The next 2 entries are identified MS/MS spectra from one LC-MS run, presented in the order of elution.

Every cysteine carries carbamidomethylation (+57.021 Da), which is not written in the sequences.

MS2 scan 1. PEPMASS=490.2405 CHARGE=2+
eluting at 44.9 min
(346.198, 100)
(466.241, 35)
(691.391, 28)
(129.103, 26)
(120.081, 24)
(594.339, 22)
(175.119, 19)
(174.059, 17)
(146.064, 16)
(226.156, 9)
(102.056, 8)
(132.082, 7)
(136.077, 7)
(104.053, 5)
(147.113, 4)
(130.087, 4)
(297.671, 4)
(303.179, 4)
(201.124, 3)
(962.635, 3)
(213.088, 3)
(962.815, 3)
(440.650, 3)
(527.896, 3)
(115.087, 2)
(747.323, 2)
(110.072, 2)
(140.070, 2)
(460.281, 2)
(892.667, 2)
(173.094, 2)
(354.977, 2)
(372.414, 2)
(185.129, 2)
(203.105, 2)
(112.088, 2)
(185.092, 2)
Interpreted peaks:
mz,ion
175.12,y1
303.18,y2
466.24,y3
594.34,y4
297.67,y4(2+)
691.39,y5
346.20,y5(2+)
174.06,b1
146.06,a1
185.09,internal-DP-CO
213.09,internal-DP
226.16,internal-PK
104.05,immonium M
112.09,immonium R-NH3
136.08,immonium Y
Possible sequences:
1. [+42.0106]-MDPKYQR, probability 99%
PTMs: acetylation on the N-terminus
Calculated monoisotopic mass: 978.4593 Da
Mass error: +7.3 ppm
Protein's organism: Homo sapiens

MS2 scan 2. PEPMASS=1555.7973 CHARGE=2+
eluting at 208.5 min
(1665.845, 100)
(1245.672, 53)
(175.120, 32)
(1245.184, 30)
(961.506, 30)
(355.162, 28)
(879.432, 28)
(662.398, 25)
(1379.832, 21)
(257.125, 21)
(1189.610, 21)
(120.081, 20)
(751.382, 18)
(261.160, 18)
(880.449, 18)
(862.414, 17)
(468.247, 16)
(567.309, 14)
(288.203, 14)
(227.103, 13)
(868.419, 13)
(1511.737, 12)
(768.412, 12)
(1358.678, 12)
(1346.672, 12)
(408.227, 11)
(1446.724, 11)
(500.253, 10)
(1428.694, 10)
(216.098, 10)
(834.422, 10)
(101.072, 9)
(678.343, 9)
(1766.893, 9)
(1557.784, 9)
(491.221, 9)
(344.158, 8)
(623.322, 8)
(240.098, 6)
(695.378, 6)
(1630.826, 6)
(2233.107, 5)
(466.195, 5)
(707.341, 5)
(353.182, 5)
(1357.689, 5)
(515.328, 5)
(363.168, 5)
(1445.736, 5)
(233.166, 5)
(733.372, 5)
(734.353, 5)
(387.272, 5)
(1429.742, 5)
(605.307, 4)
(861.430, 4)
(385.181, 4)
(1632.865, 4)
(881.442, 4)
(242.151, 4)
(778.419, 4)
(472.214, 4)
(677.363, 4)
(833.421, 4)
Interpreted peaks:
mz,ion
175.12,y1
288.20,y2
387.27,y3
515.33,y4
662.40,y5
961.51,y8
1189.61,y10
1357.69,y12
1665.85,y16
833.42,y16(2+)
261.16,b2
408.23,b3
623.32,b5
751.38,b6
879.43,b7
1346.67,b11
1445.74,b12
605.31,b5-H2O
733.37,b6-H2O
734.35,b6-NH3
861.43,b7-H2O
862.41,b7-NH3
1428.69,b12-NH3
233.17,a2
216.10,internal-SQ
227.10,internal-PE
242.15,internal-QL
257.13,internal-QQ
344.16,internal-SQQ
355.16,internal-QPE
363.17,internal-FSQ
385.18,internal-QQQ
468.25,internal-PEQL
472.21,internal-SQQQ
101.07,immonium Q
120.08,immonium F
Possible sequences:
1. LFFSQQQPEQLVPGPGPAPMPSDFQVLR, probability 99%
PTMs: none
Calculated monoisotopic mass: 3109.5695 Da
Mass error: +3.4 ppm
Protein's organism: Homo sapiens

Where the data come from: The biological material was derived from Homo sapiens. Conditions of this sample: method: Q Exactive, LC-MS/MS. The digesting enzyme was trypsin. The spectra were recorded with HCD fragmentation.